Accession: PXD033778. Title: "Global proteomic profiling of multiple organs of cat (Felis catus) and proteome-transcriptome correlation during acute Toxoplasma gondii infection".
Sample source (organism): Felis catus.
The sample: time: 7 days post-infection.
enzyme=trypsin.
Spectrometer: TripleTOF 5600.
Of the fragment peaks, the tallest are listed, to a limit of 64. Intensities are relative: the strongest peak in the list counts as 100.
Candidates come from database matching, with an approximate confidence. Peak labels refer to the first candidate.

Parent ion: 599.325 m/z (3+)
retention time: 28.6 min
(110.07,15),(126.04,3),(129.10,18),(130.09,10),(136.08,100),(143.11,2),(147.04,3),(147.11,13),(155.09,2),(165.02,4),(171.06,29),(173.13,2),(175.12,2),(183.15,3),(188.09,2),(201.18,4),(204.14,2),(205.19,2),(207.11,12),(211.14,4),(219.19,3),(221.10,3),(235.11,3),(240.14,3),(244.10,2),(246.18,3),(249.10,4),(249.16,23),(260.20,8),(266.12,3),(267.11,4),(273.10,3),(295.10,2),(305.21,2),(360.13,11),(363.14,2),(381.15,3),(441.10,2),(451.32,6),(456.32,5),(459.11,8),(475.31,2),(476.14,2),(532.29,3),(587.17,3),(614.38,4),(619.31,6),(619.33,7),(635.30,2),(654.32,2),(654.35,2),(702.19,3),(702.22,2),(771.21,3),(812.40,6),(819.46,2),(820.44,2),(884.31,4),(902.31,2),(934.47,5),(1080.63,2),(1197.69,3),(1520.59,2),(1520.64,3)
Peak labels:
ion	m/z
immonium Y	136.08
b5	812.40
y1	451.32
y2	614.38
b3	654.35
Candidates:
1) (+304.21)-SFDTGLQEYK(+304.21)	90%
PTMs: an iTRAQ 8-plex tag on the N-terminus and an iTRAQ 8-plex tag on K10 | Share of listed intensity explained: 29% | Bonds covered: 4 of 9 | From protein: Occludin (OCLN, A0ABI7XYD5) | Position in protein: 434-443 | Precursor neutral mass: 1794.953 Da | Order not fixed by the main ion series: S1-D3, T4-G5, L6-E8